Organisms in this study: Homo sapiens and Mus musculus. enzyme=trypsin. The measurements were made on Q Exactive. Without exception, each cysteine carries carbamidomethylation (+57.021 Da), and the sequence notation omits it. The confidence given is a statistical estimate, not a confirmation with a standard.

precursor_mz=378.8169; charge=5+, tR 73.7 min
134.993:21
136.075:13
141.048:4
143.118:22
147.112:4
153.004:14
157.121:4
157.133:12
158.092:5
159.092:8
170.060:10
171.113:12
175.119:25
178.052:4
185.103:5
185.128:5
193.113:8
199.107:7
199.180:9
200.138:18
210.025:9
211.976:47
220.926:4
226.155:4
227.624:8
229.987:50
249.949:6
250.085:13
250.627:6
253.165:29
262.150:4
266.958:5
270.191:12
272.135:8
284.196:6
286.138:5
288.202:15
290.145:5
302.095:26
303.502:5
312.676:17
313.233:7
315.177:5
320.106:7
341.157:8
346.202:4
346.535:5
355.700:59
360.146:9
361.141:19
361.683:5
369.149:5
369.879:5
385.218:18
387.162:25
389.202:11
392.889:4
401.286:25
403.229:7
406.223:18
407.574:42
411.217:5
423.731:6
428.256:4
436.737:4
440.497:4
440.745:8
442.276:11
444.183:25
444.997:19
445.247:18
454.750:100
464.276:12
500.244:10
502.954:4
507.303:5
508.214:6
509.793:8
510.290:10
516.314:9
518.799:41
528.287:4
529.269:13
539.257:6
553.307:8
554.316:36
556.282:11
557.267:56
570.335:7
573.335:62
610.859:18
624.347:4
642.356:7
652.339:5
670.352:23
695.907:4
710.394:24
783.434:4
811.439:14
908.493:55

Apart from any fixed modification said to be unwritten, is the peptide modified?
Yes. Reportable: deamidation on N4.

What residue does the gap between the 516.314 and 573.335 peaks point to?
The peaks are 57.021 apart, matching glycine (G) with residue mass 57.021.

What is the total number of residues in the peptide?
17 amino acid residues.

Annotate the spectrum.
y1 = 175.12 | y2 = 288.20 | y3 = 401.29 | y4 = 516.31 | y5 = 573.34 | y6 = 710.39 | y6²⁺ = 355.70 | y7 = 811.44 | y7²⁺ = 406.22 | y8 = 908.49 | y8²⁺ = 454.75 | y8³⁺ = 303.50 | y9²⁺ = 518.80 | y9³⁺ = 346.20 | y10²⁺ = 554.32 | y10³⁺ = 369.88 | y11²⁺ = 610.86 | y11³⁺ = 407.57 | y13²⁺ = 695.91 | y13³⁺ = 464.28 | b2 = 270.19 | b3 = 385.22 | b3²⁺ = 193.11 | b4 = 500.24 | b4²⁺ = 250.63 | b5 = 557.27 | b6 = 670.35 | b7 = 783.43 | y1-NH3 = 158.09 | y9-H2O²⁺ = 509.79 | y9-NH3²⁺ = 510.29 | b2-NH3 = 253.17 | b5-H2O = 539.26 | b6-H2O = 652.34 | a5 = 529.27 | a6 = 642.36 | GL-CO internal = 143.12 | LA-CO internal = 157.13 | GL internal = 171.11 | LA internal = 185.13 | PT internal = 199.11 | AK internal = 200.14 | KP internal = 226.16 | RD internal = 272.14 | GLL internal = 284.20 | N(deam)GL internal = 286.14 | RDN(deam) internal = 387.16 | RDN(deam)G internal = 444.18 | PTHGD internal = 508.21 | y9³⁺ iso1 = 346.54

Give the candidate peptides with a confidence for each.
LRDN(deam)GLLAKPTHGDIIR
Certainty: firm

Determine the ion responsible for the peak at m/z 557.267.
m/z 557.267 is identified as b5, representing the first 5 residues (LRDNG), charge 1+.

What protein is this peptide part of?
Ornithine aminotransferase, mitochondrial (OAT, P04181, Homo sapiens), residues 397 to 413; number of other genes with the same peptide: 1.